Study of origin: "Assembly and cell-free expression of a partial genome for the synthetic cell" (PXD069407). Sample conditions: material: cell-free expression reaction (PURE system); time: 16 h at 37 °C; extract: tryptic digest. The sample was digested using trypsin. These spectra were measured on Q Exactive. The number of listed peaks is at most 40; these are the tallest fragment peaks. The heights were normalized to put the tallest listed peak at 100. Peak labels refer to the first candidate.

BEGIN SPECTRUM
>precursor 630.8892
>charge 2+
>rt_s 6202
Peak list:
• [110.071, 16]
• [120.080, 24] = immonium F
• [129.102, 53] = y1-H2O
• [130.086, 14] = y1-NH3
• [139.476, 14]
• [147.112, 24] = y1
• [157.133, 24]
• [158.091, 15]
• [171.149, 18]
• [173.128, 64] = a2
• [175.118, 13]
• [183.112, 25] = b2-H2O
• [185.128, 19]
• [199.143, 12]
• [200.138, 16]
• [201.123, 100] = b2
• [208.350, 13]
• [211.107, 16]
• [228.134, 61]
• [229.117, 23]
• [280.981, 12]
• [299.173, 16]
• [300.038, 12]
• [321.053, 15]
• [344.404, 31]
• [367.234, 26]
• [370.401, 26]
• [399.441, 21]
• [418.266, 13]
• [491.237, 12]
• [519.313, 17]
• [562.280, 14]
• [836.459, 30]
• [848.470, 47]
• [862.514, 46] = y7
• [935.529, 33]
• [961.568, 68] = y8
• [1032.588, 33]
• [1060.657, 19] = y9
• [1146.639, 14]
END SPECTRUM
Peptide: SIVVAIERFVK (prob. 90%)
Modifications: none
Chemical formula: C59H101N15O15
Calculated mass: 1259.7602 Da
Mass error: +2.9 ppm
Share of listed intensity explained: 41%
Cleavages seen: 4 of 10
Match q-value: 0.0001
Observed mass: 1259.764 Da
Residues the ladder does not order: S1-I2, A5-V10
Probable second peptide in the scan: INALETVTIASK (2+), giving 228.13 (b2); 299.17 (b3); 418.27 (y4); 519.31 (y5); 848.47 (y8); 1032.59 (y10); 1146.64 (y11)